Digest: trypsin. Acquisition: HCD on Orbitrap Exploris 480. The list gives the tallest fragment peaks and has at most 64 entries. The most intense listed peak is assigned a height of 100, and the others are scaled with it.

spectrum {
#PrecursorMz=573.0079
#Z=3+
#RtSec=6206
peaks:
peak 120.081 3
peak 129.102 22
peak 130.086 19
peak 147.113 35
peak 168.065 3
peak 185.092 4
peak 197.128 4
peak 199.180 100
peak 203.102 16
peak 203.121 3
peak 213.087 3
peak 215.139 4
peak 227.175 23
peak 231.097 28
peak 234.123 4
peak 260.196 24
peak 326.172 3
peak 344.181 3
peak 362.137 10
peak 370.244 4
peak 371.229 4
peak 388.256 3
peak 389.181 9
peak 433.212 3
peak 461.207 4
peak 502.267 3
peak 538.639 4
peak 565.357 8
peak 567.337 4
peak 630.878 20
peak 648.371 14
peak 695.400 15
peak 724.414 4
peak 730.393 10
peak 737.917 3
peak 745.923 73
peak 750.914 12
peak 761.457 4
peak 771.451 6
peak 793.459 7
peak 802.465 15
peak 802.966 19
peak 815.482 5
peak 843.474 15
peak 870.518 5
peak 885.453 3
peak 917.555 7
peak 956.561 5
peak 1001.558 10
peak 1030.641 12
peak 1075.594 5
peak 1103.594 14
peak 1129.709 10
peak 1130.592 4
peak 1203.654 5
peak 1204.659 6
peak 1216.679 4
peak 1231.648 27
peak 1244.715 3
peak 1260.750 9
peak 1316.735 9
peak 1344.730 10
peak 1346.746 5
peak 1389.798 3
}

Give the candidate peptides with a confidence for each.
LLTEMVLRLPYQIK - 99%

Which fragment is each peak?
147.113 y1 +K, 260.196 y2 +I, 388.256 y3 +Q, 648.371 y5 +PY, 761.457 y6 +L, 917.555 y7 +R, 1030.641 y8 +L, 1129.709 y9 +V, 565.357 y9^2, 1260.750 y10 +M, 630.878 y10^2, 1389.798 y11 +E, 695.400 y11^2, 745.923 y12^2 +T, 802.465 y13^2 +L, 227.175 b2 +LL, 956.561 b8, 129.102 y1-H2O, 130.086 y1-NH3, 370.244 y3-H2O, 371.229 y3-NH3, 793.459 y13-H2O^2, 199.180 a2, 567.337 p-NH3^3, 197.128 int. LT-H2O, 203.102 int. TE-CO, 213.087 int. TE-H2O, 215.139 int. LT, 231.097 int. TE, 326.172 int. LTE-H2O, 344.181 int. LTE, 362.137 int. TEM, 389.181 int. PYQ, 461.207 int. TEMV, 502.267 int. LPYQ, 802.966 y13^2 13C

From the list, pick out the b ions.
b2 and b8.

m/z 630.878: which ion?
It is y10^2 at m/z 630.878: the last 10 residues (MVLRLPYQIK), charge 2+.